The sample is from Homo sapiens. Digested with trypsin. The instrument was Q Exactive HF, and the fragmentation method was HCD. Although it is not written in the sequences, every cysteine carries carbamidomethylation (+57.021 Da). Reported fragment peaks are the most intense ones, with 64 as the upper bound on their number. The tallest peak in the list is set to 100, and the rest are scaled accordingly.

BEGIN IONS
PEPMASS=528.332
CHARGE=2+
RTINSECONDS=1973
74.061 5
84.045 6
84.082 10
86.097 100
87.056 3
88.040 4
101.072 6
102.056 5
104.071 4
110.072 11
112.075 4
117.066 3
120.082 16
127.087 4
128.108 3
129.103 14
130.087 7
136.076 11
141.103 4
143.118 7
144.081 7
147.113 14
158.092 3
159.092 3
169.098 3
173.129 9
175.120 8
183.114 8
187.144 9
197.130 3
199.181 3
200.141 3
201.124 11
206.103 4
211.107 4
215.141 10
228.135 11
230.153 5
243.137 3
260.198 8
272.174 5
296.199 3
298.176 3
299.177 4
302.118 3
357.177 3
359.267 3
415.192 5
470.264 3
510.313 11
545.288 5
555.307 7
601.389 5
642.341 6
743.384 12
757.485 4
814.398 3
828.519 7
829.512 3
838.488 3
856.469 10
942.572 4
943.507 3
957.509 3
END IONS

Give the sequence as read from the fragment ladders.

At charge 2+, a precursor m/z of 528.332 gives a neutral mass of 1054.649 Da.

y series, C-terminal end first, starting from the mass of water plus a proton (19.018):
y1 147.113: +128.095 = K
y2 260.198: +113.085 = L/I
y3 359.267: +99.069 = V
y5 601.389: +242.122 = a gap consistent with E + L/I, or K + N
y? 757.485: +156.096 = a gap consistent with R, or G + V
y? 828.519: +71.034 = A
y? 942.572: +114.053 = N
Subtracting the last y ion from MH+: 113.08 = L/I

Reading the b ions from the N-terminus, with a proton (1.007) as the start:
b2 228.135: +227.128 = a gap consistent with A + R, or L/I + N, or Q + V
b3 299.177: +71.042 = A

Putting the steps together: LNA{156.096}{242.122}VLK. This is not a full sequence. Read L as L or I.

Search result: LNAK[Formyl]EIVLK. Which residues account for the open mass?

The gap of 156.096 is K[Formyl], calculated 156.090.
The gap of 242.122 is EI, calculated 242.127.
The whole peptide comes to 1054.639 Da, against 1054.649 measured.

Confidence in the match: fairly confident, 90%
Ion assignments: 84.045 (imm. E-H2O) | 84.082 (imm. K-NH3) | 86.097 (imm. L/I) | 87.056 (imm. N) | 102.056 (imm. E) | 129.103 (y1-H2O+) | 130.087 (y1-NH3+) | 147.113 (y1+) | 200.141 (a2+) | 211.107 (b2-NH3+) | 228.135 (b2+) | 260.198 (y2+) | 299.177 (b3+) | 357.177 (internal AK[Formyl]E) | 359.267 (y3+) | 470.264 (internal AK[Formyl]EI) | 601.389 (y5+) | 757.485 (y6+) | 828.519 (y7+) | 942.572 (y8+)